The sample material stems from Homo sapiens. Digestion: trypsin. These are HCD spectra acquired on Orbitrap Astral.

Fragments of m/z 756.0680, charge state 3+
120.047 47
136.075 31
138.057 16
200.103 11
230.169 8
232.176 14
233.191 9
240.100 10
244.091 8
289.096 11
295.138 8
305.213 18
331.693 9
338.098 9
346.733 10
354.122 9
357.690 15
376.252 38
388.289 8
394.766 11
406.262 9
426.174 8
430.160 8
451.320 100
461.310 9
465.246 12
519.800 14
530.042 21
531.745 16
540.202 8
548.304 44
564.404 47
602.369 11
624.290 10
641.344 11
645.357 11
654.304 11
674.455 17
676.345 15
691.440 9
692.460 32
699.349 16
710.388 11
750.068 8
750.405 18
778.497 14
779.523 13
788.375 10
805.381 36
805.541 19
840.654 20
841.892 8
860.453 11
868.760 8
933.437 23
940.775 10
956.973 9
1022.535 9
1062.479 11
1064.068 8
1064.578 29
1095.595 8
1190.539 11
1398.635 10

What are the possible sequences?
(+304.21)-ENPC(+57.02)QEQGDVIQIK(+304.21)
ID confidence: very high, 99%

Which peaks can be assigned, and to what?
305.213 [tag ion]; 346.733 [y3++]; 394.766 [y4-NH3++]; 406.262 [a1+]; 451.320 [y1+]; 548.304 [b2+]; 564.404 [y2+]; 645.357 [b3+]; 692.460 [y3+]; 750.068 [prec-H2O+++]; 750.405 [prec-NH3+++]; 805.381 [b4+]; 805.541 [y4+]; 933.437 [b5+]; 1062.479 [b6+]; 1190.539 [b7+]

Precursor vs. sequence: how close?
Compared with the calculated m/z (756.0713), the error amounts to -4.3 ppm.